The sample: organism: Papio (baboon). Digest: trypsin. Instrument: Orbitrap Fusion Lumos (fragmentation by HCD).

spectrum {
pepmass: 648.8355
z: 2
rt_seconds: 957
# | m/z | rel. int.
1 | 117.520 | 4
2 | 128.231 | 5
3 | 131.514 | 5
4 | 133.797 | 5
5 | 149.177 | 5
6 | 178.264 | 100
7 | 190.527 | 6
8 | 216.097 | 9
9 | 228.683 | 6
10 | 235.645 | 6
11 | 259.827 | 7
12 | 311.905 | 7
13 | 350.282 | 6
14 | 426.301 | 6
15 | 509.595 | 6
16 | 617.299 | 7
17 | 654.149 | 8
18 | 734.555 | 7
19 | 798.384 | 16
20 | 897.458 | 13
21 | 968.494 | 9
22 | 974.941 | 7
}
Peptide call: TNLAVHEDKNR (90%)
Modifications: none
Chemical formula: C53H89N19O19
Theoretical neutral mass: 1295.6582 Da
Explained intensity: 19%
Cleavages seen: 4 of 10
Precursor neutral mass: 1295.656 Da
Peak labels: y6 798.384, y7 897.458, y8 968.494, b2 216.097